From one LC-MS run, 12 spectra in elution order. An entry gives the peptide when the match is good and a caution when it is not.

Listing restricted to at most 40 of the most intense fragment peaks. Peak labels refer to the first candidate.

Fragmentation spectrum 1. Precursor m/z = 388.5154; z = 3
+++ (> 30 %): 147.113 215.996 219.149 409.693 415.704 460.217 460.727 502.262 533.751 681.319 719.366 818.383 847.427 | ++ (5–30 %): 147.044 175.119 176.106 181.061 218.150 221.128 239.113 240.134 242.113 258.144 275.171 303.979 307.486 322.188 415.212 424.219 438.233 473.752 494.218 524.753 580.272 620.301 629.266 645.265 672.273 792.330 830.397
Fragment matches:
ion	m/z
y1+ +R	175.119
y2+ +F	322.188
y4+ +EE	580.272
y7++ +PDK	460.727
y7+++	307.486
Peptide candidates: {"ENPDKEEFR": "fairly confident"}
Mods: none; Explained intensity: 10%; Bond coverage: 4 of 8; Order not fixed by the main ion series: E1-N2, P3-K5

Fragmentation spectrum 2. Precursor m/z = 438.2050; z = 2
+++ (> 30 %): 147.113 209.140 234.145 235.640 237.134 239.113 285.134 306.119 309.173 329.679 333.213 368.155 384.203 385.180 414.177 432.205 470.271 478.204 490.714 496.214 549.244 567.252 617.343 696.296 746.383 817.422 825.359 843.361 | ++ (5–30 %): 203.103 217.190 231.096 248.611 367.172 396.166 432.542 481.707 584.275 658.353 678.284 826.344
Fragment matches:
ion	m/z
y6+	658.353
y6++	329.679
Peptide candidates: {"C[Carbamidomethyl]GPESLGR": "tentative"}
Another precursor seems to contribute: HTEQAEFHVSK [z=3] - y1+ 147.113, y2+ 234.145, b2+ 239.113, y3+ 333.213, b3+ 368.155, y4+ 470.271, b4+ 496.214, b5+ 567.252, y5+ 617.343, b6+ 696.296, y6+ 746.383, y7+ 817.422, b7+ 843.361

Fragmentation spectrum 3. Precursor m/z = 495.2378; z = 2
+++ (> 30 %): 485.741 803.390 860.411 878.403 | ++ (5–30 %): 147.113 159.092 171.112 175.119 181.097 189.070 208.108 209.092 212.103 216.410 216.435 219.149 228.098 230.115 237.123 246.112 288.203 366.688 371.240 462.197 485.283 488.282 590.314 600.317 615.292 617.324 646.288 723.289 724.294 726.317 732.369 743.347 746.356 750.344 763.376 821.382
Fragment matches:
ion	m/z
y1+ +K	147.113
y7+	732.369
y7++	366.688
a2+	230.115
W immonium	159.092
Peptide candidates: {"QEPGASWSK": "tentative", "ADAWEEIR": "doubtful"}
Another sequence also explains some of the peaks.
Another precursor seems to contribute: MGGEEAEIR [z=2] - y1+ 175.119, b2+ 189.070, y2+ 288.203, y4+ 488.282, y5+ 617.324, y7+ 803.390, y8+ 860.411

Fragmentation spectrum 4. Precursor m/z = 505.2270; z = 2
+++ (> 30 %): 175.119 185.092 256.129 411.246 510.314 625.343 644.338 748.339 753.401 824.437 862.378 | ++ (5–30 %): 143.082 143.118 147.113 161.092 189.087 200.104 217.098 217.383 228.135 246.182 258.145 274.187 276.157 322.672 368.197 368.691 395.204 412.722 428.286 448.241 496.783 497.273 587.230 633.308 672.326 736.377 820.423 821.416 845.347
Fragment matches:
ion	m/z
y1+ +K	147.113
y2+ +E	276.157
y5+ +EDI	633.308
y6+ +D	748.339
y7+ +N	862.378
y2-H2O+	258.145
Peptide candidates: {"FNDEDIEK": "confident"}
Mods: none; Explained intensity: 13%; Bond coverage: 5 of 7; Order not fixed by the main ion series: E4-I6

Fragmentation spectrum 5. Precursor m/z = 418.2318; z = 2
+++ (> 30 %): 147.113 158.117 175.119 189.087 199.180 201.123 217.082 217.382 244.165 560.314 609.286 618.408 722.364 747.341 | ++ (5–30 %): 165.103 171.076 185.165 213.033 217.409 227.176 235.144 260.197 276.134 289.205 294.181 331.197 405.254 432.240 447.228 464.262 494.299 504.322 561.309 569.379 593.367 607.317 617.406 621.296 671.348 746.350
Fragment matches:
ion	m/z
y1+ +K	147.113
y2+ +P	244.165
y3+ +S	331.197
y5+ +YD	609.286
y6+ +L	722.364
b2+ +LL	227.176
a2+	199.180
Peptide candidates: {"LLYDSPK": "confident"}
Mods: none; Explained intensity: 30%; Bond coverage: 5 of 6; Order not fixed by the main ion series: Y3-D4

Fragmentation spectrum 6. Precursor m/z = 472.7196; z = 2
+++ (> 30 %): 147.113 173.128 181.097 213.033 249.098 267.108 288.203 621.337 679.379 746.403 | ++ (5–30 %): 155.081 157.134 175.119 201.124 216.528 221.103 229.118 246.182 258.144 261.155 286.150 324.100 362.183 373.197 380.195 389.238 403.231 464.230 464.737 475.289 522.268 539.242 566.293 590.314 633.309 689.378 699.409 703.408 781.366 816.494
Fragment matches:
ion	m/z
y1+ +K	147.113
y2+ +N	261.155
y4+ +FN	522.268
y5+ +V	621.337
y6+ +C[Carbamidomethyl]	781.366
b2+ +YC[Carbamidomethyl]	324.100
Peptide candidates: {"YC[Carbamidomethyl]VFNNK": "fairly confident"}
Mods: carbamidomethylation on C2; Explained intensity: 13%; Bond coverage: 5 of 6; Order not fixed by the main ion series: F4-N5
Another precursor seems to contribute: EHIYDLR [z=2] - y1+ 175.119, b2+ 267.108, y2+ 288.203, b3+ 380.195, y3+ 403.231, y4+ 566.293, y5+ 679.379

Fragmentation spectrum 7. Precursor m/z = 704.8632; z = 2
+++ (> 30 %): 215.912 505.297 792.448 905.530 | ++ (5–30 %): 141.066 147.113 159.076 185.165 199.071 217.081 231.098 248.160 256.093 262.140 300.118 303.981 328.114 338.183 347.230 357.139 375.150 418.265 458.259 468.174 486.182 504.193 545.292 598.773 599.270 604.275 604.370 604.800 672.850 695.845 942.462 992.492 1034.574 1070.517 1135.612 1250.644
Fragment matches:
ion	m/z
y1+ +K	147.113
y2+ +T	248.160
y3+ +V	347.230
y4+ +A	418.265
y5+ +S	505.297
y6+ +V	604.370
y8+ +ST	792.448
y9+ +L	905.530
y10+ +E	1034.574
y11+ +T	1135.612
y12+ +D	1250.644
b2+ +GT	159.076
b4+ +DT	375.150
b5+ +E	504.193
b2-H2O+	141.066
b3-H2O+	256.093
b4-H2O+	357.139
b5-H2O+	486.182
b6-H2O+	599.270
internal-TD-H2O	199.071
internal-TD	217.081
internal-TE	231.098
Peptide candidates: {"GTDTELSTVSAVTK": "confident"}
Mods: none; Explained intensity: 66%; Bond coverage: 11 of 13; Order not fixed by the main ion series: G1-T2, S7-T8

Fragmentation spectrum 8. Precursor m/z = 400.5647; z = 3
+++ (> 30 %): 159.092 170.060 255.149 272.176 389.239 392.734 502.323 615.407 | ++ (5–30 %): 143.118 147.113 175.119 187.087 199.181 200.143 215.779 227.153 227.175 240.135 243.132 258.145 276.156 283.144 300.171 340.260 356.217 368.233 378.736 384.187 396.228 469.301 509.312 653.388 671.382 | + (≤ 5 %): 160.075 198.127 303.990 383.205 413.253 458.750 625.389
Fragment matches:
ion	m/z
y1+ +K	147.113
y8++	458.750
a2+	143.118
Peptide candidates: {"GILSADHLFVK": "tentative"}

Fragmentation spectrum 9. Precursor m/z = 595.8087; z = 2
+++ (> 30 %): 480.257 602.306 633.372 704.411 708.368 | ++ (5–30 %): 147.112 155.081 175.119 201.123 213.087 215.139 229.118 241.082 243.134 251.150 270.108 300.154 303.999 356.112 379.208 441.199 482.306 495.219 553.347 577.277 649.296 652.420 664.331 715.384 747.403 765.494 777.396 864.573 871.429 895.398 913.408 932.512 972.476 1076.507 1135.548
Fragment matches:
ion	m/z
y1+ +R	175.119
y5+	633.372
y6+ +A	704.411
y8+ +DL	932.512
b2-H2O+	241.082
b3-H2O+	356.112
internal-DLA	300.154
Peptide candidates: {"EEDLAPFTLR": "fairly confident"}
Mods: none; Explained intensity: 24%; Bond coverage: 4 of 9; Order not fixed by the main ion series: D3-L4, P6-L9

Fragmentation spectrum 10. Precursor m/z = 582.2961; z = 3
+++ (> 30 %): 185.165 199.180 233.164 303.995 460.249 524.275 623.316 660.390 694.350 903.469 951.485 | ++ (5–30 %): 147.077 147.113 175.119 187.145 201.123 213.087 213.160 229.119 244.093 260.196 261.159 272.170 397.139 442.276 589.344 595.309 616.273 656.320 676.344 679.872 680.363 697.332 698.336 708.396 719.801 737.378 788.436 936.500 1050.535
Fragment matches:
ion	m/z
y1+ +K	147.113
y2+ +L	260.196
y11++	623.316
y12++ +L	679.872
y13++ +D	737.378
y14+++ +P	524.275
a2+	147.077
Peptide candidates: {"SSPDLTGVVHAYEELK": "fairly confident"}
Mods: none; Explained intensity: 18%; Bond coverage: 6 of 15; Order not fixed by the main ion series: T6-E14

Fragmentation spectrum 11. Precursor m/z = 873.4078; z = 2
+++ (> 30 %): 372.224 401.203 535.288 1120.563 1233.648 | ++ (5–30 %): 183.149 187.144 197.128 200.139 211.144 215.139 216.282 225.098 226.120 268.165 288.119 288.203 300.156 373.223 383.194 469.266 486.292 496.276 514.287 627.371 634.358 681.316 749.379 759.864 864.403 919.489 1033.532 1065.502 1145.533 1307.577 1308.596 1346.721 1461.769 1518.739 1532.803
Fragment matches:
ion	m/z
y2+ +LR	288.203
y8+	1065.502
b2+ +HS	225.098
b6+	681.316
precursor-H2O++	864.403
Peptide candidates: {"HSLLDDPYWSEDLR": "tentative"}

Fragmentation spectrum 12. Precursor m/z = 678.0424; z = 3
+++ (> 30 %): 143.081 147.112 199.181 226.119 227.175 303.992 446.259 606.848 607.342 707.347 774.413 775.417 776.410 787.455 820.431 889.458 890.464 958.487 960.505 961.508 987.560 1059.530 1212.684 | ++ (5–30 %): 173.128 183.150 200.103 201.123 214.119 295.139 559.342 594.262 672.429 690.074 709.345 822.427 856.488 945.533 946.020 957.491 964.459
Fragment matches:
ion	m/z
y1+ +K	147.112
y4+ +GLE	446.259
y5+ +L	559.342
y6+ +L	672.429
y7+ +D	787.455
y9+ +SL	987.560
y11+ +PQ	1212.684
y11++	606.848
y18++	945.533
b2+ +AA	143.081
b3+ +A	214.119
b7+	594.262
b8+ +I	707.347
b9+ +I	820.431
Peptide candidates: {"AAAEGGHIIPQSLDLLGLEK": "confident"}
Mods: none; Explained intensity: 36%; Bond coverage: 11 of 19; Order not fixed by the main ion series: E4-H7, P10-Q11, S12-L13, G17-E19

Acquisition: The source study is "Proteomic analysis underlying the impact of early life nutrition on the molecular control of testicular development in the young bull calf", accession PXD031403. The biological source of the sample is Bos taurus. Experimental condition: material: testes parenchyma. The sample was digested using trypsin. The fragmentation method was HCD, and the measurements were made on Q Exactive.